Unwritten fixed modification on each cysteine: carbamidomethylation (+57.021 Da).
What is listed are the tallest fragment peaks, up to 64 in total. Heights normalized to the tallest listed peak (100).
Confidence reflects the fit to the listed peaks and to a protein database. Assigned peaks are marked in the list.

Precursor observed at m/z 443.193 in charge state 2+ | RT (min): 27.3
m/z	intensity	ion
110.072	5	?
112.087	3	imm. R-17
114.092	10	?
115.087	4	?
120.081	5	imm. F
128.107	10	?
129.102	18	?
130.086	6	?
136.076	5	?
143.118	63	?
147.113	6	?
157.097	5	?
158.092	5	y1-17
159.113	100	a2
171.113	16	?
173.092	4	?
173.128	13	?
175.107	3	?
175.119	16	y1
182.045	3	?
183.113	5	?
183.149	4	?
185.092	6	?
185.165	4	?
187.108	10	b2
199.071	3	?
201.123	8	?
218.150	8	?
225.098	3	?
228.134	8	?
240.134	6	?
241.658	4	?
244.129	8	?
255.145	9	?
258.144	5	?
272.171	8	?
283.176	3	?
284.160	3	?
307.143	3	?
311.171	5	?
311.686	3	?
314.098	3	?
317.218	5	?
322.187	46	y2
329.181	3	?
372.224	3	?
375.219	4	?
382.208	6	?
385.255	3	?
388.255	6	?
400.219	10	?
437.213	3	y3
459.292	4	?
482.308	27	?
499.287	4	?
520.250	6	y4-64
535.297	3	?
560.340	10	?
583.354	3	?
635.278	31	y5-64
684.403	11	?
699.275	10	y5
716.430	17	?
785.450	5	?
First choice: SVDM[Oxidation]DFR (0.90)
Monoisotopic mass: 884.3698 Da
Explained intensity: 37%
Taxon: Synechococcus elongatus
Measured neutral mass: 884.371 Da
Residues the ladder does not order: S1-V2, D3-M4

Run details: The sample was taken from Synechococcus elongatus PCC 7942 = FACHB-805. Experimental condition: strain: PCC 7942; material: isolated thylakoid membranes; genotype: wild type; medium: BG11; treatment: growth light (40 µmol photons m-2 s-1); time: 14 days. The protease used was trypsin. Acquisition instrument: Q Exactive.